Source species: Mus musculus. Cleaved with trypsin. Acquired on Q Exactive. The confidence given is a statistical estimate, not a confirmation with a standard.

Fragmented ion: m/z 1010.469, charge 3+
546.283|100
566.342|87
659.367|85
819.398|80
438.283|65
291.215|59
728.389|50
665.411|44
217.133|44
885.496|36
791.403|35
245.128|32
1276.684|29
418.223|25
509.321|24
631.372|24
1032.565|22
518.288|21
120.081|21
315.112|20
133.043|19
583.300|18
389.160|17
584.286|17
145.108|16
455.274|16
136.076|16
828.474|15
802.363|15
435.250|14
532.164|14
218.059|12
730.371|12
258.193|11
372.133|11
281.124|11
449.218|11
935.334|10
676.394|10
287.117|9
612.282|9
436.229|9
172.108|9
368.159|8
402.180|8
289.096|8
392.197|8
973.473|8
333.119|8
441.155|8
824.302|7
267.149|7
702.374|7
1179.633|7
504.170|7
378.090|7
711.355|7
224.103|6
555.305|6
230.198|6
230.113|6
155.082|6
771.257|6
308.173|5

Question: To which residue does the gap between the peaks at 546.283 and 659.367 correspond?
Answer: Subtraction gives 113.084, which matches the residue mass of leucine or isoleucine (L/I) (113.084).

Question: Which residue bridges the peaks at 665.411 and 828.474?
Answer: The difference is 163.063, which corresponds to tyrosine (Y), residue mass 163.063.

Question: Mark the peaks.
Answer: 291.215 (y1 +K(itraq4)), 438.283 (y2 +F), 509.321 (y3 +A), 566.342 (y4 +G), 665.411 (y5 +V), 828.474 (y6 +Y), 885.496 (y7 +G), 1032.565 (y8 +F), 1179.633 (y9 +F), 1276.684 (y10 +P), 258.193 (b1 +(itraq4)-L), 418.223 (b2 +C(cam)), 546.283 (b3 +Q), 659.367 (b4 +L), 819.398 (b5 +C(cam)), 973.473 (b7 +PG), 230.198 (a1), 518.288 (a3), 631.372 (a4), 791.403 (a5), 155.082 (internal-PG), 217.133 (internal-PF-CO), 218.059 (internal-GC(cam)), 230.113 (internal-TQ), 245.128 (internal-PF), 289.096 (internal-C(cam)Q), 315.112 (internal-C(cam)PG), 368.159 (internal-FGY), 372.133 (internal-PGC(cam)G), 378.090 (internal-C(cam)GC(cam)), 392.197 (internal-PFF), 402.180 (internal-C(cam)QL), 449.218 (internal-PFFG), 532.164 (internal-PGC(cam)GC(cam)), 612.282 (internal-PFFGY), 711.355 (internal-PFFGYV), 120.081 (immonium F), 133.043 (immonium C(cam)), 136.076 (immonium Y), 145.108 (tag ion)

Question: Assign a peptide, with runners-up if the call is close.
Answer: (itraq4)-LC(cam)QLC(cam)PGC(cam)GC(cam)SSTQPFFGYVGAFK(itraq4)
Estimated confidence: 99%
Close rivals: none found

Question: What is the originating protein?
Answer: Serotransferrin (Tf, Q921I1), residues 189 to 212; the same sequence is also encoded elsewhere (other genes: 1).

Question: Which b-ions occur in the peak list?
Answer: b1, b2, b3, b4, b5 and b7.